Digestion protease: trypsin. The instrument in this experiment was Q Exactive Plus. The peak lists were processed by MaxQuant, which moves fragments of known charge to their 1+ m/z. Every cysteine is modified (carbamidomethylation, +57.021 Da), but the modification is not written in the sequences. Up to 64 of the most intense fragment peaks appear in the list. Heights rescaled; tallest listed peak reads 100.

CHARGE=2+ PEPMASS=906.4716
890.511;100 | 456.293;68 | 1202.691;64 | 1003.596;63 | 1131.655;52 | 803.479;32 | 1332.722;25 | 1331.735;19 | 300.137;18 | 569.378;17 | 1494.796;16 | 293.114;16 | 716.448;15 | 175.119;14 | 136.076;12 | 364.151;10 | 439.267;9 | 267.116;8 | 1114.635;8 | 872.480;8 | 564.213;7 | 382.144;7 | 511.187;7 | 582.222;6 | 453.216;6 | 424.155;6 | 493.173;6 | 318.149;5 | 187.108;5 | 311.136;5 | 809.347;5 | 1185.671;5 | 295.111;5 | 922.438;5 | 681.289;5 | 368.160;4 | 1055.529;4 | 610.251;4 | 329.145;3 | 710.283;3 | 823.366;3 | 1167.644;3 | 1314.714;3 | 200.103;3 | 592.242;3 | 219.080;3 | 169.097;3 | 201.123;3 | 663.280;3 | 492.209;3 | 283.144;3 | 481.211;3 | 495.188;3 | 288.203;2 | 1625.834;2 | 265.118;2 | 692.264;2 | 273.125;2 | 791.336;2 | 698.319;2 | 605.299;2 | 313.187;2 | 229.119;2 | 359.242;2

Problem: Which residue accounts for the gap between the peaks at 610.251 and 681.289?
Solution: The residue mass of alanine (A) is 71.037, which matches the gap of 71.038.

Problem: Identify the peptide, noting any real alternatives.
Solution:
- VSMYEAQLSSFLPAIR | 99%

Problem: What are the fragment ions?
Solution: y1 = 175.119, y2 = 288.203, y3 = 359.242, y4 = 456.293, y5 = 569.378, y6 = 716.448, y7 = 803.479, y8 = 890.511, y9 = 1003.596, y10 = 1131.655, y11 = 1202.691, y12 = 1331.735, y13 = 1494.796, y14 = 1625.834, b2 = 187.108, b3 = 318.149, b4 = 481.211, b5 = 610.251, b6 = 681.289, b7 = 809.347, b8 = 922.438, y4-NH3 = 439.267, y10-NH3 = 1114.635, y11-NH3 = 1185.671, y12-NH3 = 1314.714, b2-H2O = 169.097, b3-H2O = 300.137, b5-H2O = 592.242, b6-H2O = 663.280, b7-H2O = 791.336, a4 = 453.216, AQ internal = 200.103, LS internal = 201.123, SM internal = 219.080, YE-CO internal = 265.118, MY-CO internal = 267.116, YE internal = 293.114, MY internal = 295.111, EAQ-H2O internal = 311.136, AQL internal = 313.187, EAQ internal = 329.145, YEA internal = 364.151, SMY internal = 382.144, MYE internal = 424.155, YEAQ internal = 492.209, MYEA internal = 495.188, SMYE internal = 511.187, Y immonium = 136.076, y12 iso1 = 1332.722

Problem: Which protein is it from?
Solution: Transcriptional regulator TdcA (TUM16652_11660, A0ABD0BQI8), residues 128 to 143 (shared; other genes: 7).